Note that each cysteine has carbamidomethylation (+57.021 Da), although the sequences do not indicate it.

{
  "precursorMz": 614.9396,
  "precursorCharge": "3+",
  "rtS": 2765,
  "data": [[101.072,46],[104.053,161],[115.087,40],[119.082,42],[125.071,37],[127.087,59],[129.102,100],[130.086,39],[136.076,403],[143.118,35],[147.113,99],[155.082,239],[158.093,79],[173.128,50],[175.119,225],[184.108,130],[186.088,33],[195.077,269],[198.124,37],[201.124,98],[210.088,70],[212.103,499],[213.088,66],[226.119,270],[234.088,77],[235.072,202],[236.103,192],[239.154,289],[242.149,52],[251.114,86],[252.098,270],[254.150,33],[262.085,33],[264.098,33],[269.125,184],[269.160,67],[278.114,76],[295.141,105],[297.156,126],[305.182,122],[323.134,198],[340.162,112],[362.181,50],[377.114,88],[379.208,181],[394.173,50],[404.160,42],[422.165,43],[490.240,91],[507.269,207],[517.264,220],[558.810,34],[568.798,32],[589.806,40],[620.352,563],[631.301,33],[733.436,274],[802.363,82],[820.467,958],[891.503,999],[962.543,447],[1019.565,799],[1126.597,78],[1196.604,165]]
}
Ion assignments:
immonium M 104.053
y1-H2O 129.102
y1-NH3 130.086
immonium Y 136.076
y1 147.113
a2 234.088
b2 262.085
y3 305.182
b3 377.114
y5 517.264
y6 631.301
y8 802.363
Possible identities:
  TCDIGSYMLGNNPDTGK - 0.90
Intensity explained: 13%; Bonds covered: 7 of 16; Protein match: Tryptophanase (tnaA, S5ZUW7); Measured neutral mass: 1841.797 Da; Order not fixed by the main ion series: T1-C2, I4-L9, G10-N11, P13-D14, T15-G16
Probably mixed in: NPGAASIIQGFR [z=2] - y1 175.119, b2 212.103, b3 269.125, b4 340.162, y3 379.208, y4 507.269, y5 620.352, y6 733.436, y7 820.467, y8 891.503, y9 962.543, y10 1019.565

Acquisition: Conditions of this sample: organism: Treponema pedis; material: cell pellet. Enzymatic digestion was performed using trypsin. Analysis was carried out on Q Exactive.